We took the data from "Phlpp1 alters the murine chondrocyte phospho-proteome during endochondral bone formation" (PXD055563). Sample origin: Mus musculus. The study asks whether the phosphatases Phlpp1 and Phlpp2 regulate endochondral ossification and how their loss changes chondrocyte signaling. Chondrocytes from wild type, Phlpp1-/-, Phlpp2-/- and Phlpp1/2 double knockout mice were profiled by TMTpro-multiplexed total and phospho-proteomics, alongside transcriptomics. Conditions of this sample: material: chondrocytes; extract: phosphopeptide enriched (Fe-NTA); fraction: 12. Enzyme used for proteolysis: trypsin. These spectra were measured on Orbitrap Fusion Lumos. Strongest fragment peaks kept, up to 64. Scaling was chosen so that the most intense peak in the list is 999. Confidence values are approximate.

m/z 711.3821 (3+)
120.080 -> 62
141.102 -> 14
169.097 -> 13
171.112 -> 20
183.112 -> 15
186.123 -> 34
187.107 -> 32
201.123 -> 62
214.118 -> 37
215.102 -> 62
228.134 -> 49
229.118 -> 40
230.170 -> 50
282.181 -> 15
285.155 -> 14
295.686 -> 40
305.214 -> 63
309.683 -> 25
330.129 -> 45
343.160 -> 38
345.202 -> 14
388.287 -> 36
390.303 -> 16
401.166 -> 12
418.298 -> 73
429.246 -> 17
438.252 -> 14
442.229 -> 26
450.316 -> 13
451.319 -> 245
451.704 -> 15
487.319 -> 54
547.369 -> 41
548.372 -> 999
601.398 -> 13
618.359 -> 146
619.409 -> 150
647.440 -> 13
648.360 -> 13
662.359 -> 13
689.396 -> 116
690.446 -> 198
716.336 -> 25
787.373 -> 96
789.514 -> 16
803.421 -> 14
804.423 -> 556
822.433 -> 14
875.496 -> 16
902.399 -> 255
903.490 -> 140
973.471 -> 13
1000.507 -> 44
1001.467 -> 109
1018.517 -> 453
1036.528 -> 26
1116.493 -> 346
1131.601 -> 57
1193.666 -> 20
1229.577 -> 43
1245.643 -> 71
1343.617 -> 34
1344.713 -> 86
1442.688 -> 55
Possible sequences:
1. [+304.2071]-IS[+79.9663]MADVDLNVAAPK[+304.2071] (prob. 99%)
Elemental formula: C78[13C]14H157N18[15N]4O30PS
Explained intensity: 90%
Protein's organism: Mus musculus
Observed mass: 2131.124 Da
Marked peaks:
120.080 -> 62 ?
141.102 -> 14 AP-CO internal
169.097 -> 13 AP internal
171.112 -> 20 VA internal
183.112 -> 15 ?
186.123 -> 34 NV-CO internal
187.107 -> 32 DV-CO internal
201.123 -> 62 DL-CO internal
214.118 -> 37 NV internal
215.102 -> 62 DV internal
228.134 -> 49 LN internal
229.118 -> 40 DL internal
230.170 -> 50 ?
282.181 -> 15 ?
285.155 -> 14 NVA internal
295.686 -> 40 ?
305.214 -> 63 whole tag
309.683 -> 25 ?
330.129 -> 45 DVD internal
343.160 -> 38 DLN internal
345.202 -> 14 ?
388.287 -> 36 ?
390.303 -> 16 a1
401.166 -> 12 ADVD internal
418.298 -> 73 b1
429.246 -> 17 ?
438.252 -> 14 ?
442.229 -> 26 VDLN internal
450.316 -> 13 ?
451.319 -> 245 y1
451.704 -> 15 ?
487.319 -> 54 b2-H3PO4
547.369 -> 41 ?
548.372 -> 999 y2
601.398 -> 13 y3-H2O
618.359 -> 146 b3-H3PO4
619.409 -> 150 y3
647.440 -> 13 ?
648.360 -> 13 ?
662.359 -> 13 ?
689.396 -> 116 b4-H3PO4
690.446 -> 198 y4
716.336 -> 25 b3
787.373 -> 96 b4
789.514 -> 16 y5
803.421 -> 14 ?
804.423 -> 556 b5-H3PO4
822.433 -> 14 ?
875.496 -> 16 ?
902.399 -> 255 b5
903.490 -> 140 b6-H3PO4
973.471 -> 13 a6
1000.507 -> 44 ?
1001.467 -> 109 b6
1018.517 -> 453 b7-H3PO4
1036.528 -> 26 ?
1116.493 -> 346 b7
1131.601 -> 57 b8-H3PO4
1193.666 -> 20 ?
1229.577 -> 43 b8
1245.643 -> 71 b9-H3PO4
1343.617 -> 34 b9
1344.713 -> 86 b10-H3PO4
1442.688 -> 55 b10